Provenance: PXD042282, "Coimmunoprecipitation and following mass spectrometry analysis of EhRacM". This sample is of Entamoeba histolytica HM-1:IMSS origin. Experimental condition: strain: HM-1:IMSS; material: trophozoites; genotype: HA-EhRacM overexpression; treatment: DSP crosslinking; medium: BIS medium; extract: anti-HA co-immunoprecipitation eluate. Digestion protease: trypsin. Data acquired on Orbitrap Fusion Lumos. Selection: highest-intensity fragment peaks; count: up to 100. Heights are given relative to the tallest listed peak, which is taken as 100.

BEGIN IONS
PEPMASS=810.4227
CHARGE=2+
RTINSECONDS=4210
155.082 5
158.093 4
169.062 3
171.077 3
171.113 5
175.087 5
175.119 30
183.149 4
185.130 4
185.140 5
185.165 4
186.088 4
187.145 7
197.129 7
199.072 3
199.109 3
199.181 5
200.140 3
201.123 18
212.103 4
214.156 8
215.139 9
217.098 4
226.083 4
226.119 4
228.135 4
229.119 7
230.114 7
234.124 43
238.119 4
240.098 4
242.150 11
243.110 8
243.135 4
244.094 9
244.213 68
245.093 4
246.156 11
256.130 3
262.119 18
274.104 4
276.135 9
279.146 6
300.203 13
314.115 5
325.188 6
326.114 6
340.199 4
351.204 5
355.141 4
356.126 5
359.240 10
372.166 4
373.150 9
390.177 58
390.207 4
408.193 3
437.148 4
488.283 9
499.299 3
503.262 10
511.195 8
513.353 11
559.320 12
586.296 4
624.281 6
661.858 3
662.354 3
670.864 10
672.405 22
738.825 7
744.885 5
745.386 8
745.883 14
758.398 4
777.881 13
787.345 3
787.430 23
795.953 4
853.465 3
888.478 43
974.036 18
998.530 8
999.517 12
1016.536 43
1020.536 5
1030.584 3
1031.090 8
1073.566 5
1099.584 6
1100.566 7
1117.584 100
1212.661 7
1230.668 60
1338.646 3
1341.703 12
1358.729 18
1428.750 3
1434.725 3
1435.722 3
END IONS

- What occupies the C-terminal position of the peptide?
  Arginine (R)

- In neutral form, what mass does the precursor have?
  By the relation M = (m/z − 1.00728) × 2, M is 1618.831 Da.

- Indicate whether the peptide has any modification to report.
  None.

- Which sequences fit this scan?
  1. NFQLTQTDLAEIAR [99%]

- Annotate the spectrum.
  y1 = 175.119 | y2 = 246.156 | y3 = 359.240 | y4 = 488.283 | y5 = 559.320 | y6 = 672.405 | y7 = 787.430 | y8 = 888.478 | y9 = 1016.536 | y10 = 1117.584 | y11 = 1230.668 | y12 = 1358.729 | b2 = 262.119 | b3 = 390.177 | b4 = 503.262 | y1-NH3 = 158.093 | y9-H2O = 998.530 | y9-NH3 = 999.517 | y10-H2O = 1099.584 | y10-NH3 = 1100.566 | y11-H2O = 1212.661 | y12-NH3 = 1341.703 | y12-H2O(2+) = 670.864 | y13-NH3(2+) = 744.885 | b2-NH3 = 245.093 | b3-H2O = 372.166 | b3-NH3 = 373.150 | b5-H2O = 586.296 | a2 = 234.124 | internal LA = 185.130 | internal LT-CO = 187.145 | internal LT-H2O = 197.129 | internal DL-CO = 201.123 | internal TQ-H2O = 212.103 | internal QL-CO = 214.156 | internal LT = 215.139 | internal DL = 229.119 | internal TQ = 230.114 | internal QL = 242.150 | internal EI = 243.135 | internal FQ = 276.135 | y13-NH3(2+) isotope = 745.386

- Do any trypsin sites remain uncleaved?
  No missed cleavages.

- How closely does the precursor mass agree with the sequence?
  m/z calculated: 810.4230. Resulting error: -0.4 ppm.